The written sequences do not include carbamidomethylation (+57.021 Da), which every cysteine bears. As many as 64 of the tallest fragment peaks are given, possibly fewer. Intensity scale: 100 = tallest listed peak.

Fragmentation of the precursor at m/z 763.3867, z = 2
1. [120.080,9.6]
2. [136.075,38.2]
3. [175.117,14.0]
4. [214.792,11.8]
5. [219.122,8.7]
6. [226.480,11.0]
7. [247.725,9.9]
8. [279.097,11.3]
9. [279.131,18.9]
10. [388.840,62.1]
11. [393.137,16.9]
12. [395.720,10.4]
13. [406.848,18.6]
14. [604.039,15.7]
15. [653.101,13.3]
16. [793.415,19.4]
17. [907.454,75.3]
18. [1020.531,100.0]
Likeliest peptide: YDNLLNNEYLVR, probability 0.99
Calculated monoisotopic mass: 1524.7573 Da
Precursor mass error: +1.0 ppm
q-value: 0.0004
Neutral mass: 1524.759 Da
Stretches of unproven order: Y1-D2, N7-V11
What each peak is: 175.117 y1; 793.415 y6; 907.454 y7; 1020.531 y8; 279.097 b2; 393.137 b3; 136.075 imm Y

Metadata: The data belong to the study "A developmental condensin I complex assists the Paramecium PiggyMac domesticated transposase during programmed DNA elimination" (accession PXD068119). Species of origin: Paramecium tetraurelia. enzyme=trypsin. The data come from timsTOF Pro 2.